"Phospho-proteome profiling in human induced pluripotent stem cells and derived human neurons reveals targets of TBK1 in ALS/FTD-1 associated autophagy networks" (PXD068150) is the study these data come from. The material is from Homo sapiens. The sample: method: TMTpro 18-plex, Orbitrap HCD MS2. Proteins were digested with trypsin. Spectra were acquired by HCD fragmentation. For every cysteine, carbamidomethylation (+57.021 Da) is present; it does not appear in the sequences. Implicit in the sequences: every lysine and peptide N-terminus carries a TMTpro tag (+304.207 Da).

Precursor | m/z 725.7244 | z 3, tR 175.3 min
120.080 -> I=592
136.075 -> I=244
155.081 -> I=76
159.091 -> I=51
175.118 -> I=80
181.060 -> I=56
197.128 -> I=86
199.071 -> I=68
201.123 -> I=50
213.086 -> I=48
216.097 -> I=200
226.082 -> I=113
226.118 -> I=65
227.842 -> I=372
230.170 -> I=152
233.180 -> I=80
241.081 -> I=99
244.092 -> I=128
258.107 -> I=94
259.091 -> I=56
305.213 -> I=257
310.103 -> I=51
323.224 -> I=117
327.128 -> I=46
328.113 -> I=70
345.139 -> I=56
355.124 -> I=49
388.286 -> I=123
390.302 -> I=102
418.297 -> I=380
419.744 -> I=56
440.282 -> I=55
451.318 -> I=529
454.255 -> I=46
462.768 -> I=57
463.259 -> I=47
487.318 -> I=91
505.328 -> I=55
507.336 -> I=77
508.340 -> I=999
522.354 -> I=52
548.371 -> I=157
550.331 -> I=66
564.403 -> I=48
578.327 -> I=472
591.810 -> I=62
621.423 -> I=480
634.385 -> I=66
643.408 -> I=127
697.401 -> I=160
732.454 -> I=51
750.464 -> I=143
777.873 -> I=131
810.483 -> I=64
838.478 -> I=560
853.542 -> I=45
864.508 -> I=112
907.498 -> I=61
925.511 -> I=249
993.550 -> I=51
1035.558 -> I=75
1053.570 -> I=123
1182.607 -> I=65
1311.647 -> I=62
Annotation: 508.340 -> y2, 120.080 -> imm F, 838.478 -> b4, 451.318 -> y1, 621.423 -> y3, 578.327 -> b2, 418.297 -> b1, 305.213 -> cleaved tag, 925.511 -> b5, 216.097 -> internal SQ, 697.401 -> a3, 750.464 -> y4, 244.092 -> internal EN, 1053.570 -> b6, 226.082 -> internal EN-H2O, 864.508 -> y5, 390.302 -> a1, 241.081 -> internal EE-H2O, 258.107 -> internal QE, 1035.558 -> b6-H2O, 550.331 -> a2, 1182.607 -> b7, 810.483 -> a4, 1311.647 -> b8, 907.498 -> b5-H2O, 259.091 -> internal EE, 345.139 -> internal SQE, 993.550 -> y6, 732.454 -> y4-H2O, 201.123 -> internal LS, 327.128 -> internal SQE-H2O
ID: ICFLSQEENELGK
Est. probability: 99%
Mods: only the fixed ones; Calculated monoisotopic mass: 2174.1539 Da; Matched intensity: 69%; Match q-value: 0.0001; Organism: Homo sapiens; Neutral mass: 2174.151 Da